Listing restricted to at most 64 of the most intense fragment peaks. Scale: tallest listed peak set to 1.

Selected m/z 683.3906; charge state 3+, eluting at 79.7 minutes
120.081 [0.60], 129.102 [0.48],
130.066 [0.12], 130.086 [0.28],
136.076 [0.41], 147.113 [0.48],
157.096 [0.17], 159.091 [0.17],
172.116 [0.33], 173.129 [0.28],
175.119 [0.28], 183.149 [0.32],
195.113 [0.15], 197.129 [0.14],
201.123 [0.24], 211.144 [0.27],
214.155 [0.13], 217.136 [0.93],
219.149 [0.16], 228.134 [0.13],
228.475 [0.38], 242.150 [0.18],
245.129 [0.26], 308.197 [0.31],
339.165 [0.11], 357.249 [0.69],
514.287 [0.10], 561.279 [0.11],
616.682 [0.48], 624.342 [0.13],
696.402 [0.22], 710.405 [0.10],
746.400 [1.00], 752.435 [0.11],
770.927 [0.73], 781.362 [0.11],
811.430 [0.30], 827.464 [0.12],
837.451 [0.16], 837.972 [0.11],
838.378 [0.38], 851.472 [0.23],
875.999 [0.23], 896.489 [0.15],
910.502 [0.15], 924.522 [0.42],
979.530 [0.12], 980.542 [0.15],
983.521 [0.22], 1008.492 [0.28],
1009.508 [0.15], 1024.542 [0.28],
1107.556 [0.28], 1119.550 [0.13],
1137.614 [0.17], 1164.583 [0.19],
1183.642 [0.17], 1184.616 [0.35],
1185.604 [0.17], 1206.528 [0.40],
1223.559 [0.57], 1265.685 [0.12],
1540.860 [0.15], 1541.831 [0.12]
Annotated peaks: 147.113 [y1]; 357.249 [y3]; 896.489 [y9]; 983.521 [y10]; 1183.642 [y12]; 1540.860 [y15]; 770.927 [y15^2+]; 827.464 [y16^2+]; 875.999 [y17^2+]; 924.522 [y18^2+]; 616.682 [y18^3+]; 201.123 [b2]; 752.435 [b7]; 129.102 [y1-H2O]; 130.086 [y1-NH3]; 837.451 [b17-H2O^2+]; 173.129 [a2]; 308.197 [int PPL]; 120.081 [imm(F)]
Proposed sequence: ISPPLPFLSLSGGGPRDPLK (prob. 0.99)
Chemical formula: C95H154N24O26; Error: +1.6 ppm; Explained intensity: 36%; Backbone bonds with an ion: 10 of 19; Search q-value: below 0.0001; From protein: Cytoplasmic polyadenylation element-binding protein 1 (CPEB1, Q9BZB8); Neutral mass: 2047.150 Da; Order not shown by the fragments: I1-S2, P6-F7, S9-L10, G12-D17, P18-L19

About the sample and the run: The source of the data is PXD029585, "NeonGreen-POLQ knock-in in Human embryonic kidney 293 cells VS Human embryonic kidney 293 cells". The sample analysed here came from Homo sapiens. Recorded for this sample: strain: HEK-293T; material: nuclear extract; extract: mNeonGreen-Trap immunoprecipitation. Proteolytic enzyme: trypsin. The fragmentation method was HCD, and the measurements were made on Orbitrap Exploris 480.